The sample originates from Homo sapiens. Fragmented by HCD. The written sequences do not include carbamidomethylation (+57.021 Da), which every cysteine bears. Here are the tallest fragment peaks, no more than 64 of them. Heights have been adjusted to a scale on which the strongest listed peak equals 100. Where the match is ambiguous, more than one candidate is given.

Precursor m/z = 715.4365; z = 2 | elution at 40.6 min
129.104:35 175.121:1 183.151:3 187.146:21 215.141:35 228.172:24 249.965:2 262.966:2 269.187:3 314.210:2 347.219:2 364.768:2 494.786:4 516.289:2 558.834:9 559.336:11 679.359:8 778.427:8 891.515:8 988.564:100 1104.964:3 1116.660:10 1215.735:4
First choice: TIVKPIVYGNVAR
Reliability: 99%
PTMs: none | Chemical formula: C66H112N18O17 | Precursor error: +9.2 ppm | Matched intensity: 83% | Backbone bonds with an ion: 8 of 12 | Source protein: YEATS domain-containing protein 4 (YEATS4, O95619) | Position in protein: 20-32 | Order not shown by the fragments: T1-I2, G9-A12
Ion assignments: y1 = 175.12, a2 = 187.15, b2 = 215.14, internal VK = 228.17, b3 = 314.21, y9 2+ = 494.79, y5 = 516.29, y10 2+ = 558.83, y10 2+ M+1 = 559.34, y6 = 679.36, y7 = 778.43, y8 = 891.52, y9 = 988.56, y10 = 1116.66, y11 = 1215.74